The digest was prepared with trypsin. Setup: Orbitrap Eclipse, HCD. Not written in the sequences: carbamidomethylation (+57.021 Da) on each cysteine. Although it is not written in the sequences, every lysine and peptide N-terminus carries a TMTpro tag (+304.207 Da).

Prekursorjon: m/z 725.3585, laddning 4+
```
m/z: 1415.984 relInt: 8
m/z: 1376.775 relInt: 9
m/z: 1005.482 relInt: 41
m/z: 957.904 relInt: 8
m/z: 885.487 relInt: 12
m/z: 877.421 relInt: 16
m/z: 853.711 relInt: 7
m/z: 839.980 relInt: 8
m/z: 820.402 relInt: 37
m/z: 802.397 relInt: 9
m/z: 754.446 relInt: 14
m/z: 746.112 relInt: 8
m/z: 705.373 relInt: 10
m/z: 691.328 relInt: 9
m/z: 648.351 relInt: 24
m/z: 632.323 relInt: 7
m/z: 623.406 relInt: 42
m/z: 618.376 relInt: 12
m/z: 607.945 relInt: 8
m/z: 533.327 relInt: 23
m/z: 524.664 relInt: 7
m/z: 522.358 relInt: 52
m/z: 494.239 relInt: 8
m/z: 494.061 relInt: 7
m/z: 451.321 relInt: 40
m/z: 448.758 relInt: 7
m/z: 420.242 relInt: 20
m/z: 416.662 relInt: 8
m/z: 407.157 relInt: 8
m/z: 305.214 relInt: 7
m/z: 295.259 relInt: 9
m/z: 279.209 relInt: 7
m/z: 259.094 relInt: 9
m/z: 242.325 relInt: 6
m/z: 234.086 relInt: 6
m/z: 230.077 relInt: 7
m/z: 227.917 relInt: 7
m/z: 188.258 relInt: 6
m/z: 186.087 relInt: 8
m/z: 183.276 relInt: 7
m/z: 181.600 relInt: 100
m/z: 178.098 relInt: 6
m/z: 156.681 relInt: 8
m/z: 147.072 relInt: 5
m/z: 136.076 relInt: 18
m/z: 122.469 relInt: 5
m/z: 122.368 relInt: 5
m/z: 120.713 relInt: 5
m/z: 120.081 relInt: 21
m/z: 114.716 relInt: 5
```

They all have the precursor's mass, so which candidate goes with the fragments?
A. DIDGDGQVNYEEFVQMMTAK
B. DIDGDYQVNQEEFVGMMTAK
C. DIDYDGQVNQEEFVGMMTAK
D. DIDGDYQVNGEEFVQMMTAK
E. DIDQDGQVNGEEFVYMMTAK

Answer: A

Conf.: 99%
Fragment matches: {"immonium F": 120.081, "immonium Y": 136.076, "int(GQ)": 186.087, "int(GDG)": 230.077, "int(EE)": 259.094, "intact tag": 305.214, "int(NYE)": 407.157, "b1": 420.242, "y1": 451.321, "y2": 522.358, "b2": 533.327, "y3": 623.406, "b3": 648.351, "b4": 705.373, "y4": 754.446, "b5-H2O": 802.397, "b5": 820.402, "b6": 877.421, "y5": 885.487, "b7": 1005.482}